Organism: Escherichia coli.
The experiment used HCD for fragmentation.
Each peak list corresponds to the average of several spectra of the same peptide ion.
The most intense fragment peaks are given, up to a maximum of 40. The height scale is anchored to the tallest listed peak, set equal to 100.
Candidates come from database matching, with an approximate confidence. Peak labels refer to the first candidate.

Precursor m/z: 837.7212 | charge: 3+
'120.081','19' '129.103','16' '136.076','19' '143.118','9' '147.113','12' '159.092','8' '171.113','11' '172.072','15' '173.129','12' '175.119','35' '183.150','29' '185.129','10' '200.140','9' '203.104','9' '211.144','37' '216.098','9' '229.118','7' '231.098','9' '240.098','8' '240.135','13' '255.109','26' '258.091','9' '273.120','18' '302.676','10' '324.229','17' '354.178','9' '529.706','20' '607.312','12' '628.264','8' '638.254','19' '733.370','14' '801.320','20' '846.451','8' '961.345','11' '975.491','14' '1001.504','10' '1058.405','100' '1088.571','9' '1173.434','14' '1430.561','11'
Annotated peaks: 1058.405 y8 | 211.144 PL internal | 175.119 y1 | 183.150 PL-CO internal | 255.109 b3-H2O | 801.320 y6 | 529.706 y8^2 | 638.254 y5 | 136.076 Imm-Y | 273.120 b3 | 324.229 PLI internal | 172.072 b2 | 1173.434 y9 | 961.345 y7 | 1430.561 y12 | 171.113 IG internal | 354.178 b4-H2O | 258.091 PC(+57.02) internal | 143.118 IG-CO internal | 216.098 NT internal | 628.264 b7-NH3 | 229.118 LD internal
Sequence: GNTVSDAPLIIGSLDPC(+57.02)YSC(+57.02)TDR (confidence 90%)
Calculated mass: 2510.1417 Da; Order taken from the database: G1-N2, V4-I11, G12-L14, S19-D22